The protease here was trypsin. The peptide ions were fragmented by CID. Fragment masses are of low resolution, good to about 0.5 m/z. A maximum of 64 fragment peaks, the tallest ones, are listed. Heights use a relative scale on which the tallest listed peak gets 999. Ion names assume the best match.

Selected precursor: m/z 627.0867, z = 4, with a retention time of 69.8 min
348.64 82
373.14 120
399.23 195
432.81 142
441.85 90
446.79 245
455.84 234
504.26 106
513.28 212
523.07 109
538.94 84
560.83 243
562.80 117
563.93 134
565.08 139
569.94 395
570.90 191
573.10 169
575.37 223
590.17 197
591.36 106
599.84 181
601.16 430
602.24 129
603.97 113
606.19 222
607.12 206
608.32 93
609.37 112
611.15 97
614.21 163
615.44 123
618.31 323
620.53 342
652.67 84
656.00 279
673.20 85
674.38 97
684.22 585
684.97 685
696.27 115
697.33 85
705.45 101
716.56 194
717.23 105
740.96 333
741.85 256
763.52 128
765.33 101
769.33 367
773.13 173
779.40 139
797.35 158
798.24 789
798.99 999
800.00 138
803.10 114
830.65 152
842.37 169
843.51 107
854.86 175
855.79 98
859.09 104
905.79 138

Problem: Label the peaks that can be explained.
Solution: 798.24 [y14++]; 684.22 [y12++]; 569.94 [b10++]; 769.33 [y20+++]; 620.53 [y10++]; 740.96 [y13++]; 656.00 [y11++]; 854.86 [y15++]; 797.35 [b7]; 779.40 [b7-H2O]; 905.79 [y16++]; 373.14 [y3]; 696.27 [b6]

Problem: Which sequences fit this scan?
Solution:
1. SIRLPETIDLGALYLSM[Oxidation]KDPEK (confidence 0.98)